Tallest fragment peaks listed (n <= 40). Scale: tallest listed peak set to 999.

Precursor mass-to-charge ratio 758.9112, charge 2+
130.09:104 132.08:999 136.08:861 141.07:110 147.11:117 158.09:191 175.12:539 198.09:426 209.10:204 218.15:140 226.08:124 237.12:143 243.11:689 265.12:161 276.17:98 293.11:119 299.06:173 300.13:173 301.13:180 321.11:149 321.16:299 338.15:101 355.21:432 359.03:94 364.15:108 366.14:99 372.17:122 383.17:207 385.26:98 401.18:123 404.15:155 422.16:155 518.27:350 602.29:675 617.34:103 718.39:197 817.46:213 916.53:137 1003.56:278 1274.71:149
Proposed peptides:
1) [+57.0215]-GQGTLSVVTVYHAK, 0.60
2) none of these, 0.40
Precursor neutral mass: 1515.808 Da
Assignments:
130.09 104 y1-17
132.08 999 none
136.08 861 Y immonium
141.07 110 none
147.11 117 y1
158.09 191 none
175.12 539 none
198.09 426 none
209.10 204 int HA
218.15 140 y2
226.08 124 b2-17
237.12 143 none
243.11 689 b2
265.12 161 none
276.17 98 none
293.11 119 none
299.06 173 none
300.13 173 b3
301.13 180 int YH
321.11 149 none
321.16 299 none
338.15 101 none
355.21 432 y3
359.03 94 none
364.15 108 none
366.14 99 none
372.17 122 int YHA
383.17 207 b4-18
385.26 98 none
401.18 123 b4
404.15 155 none
422.16 155 none
518.27 350 y4
602.29 675 none
617.34 103 y5
718.39 197 y6
817.46 213 y7
916.53 137 y8
1003.56 278 y9
1274.71 149 y12

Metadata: The material is from Equus caballus. Digestion enzyme: trypsin. For these measurements the instrument was Q Exactive.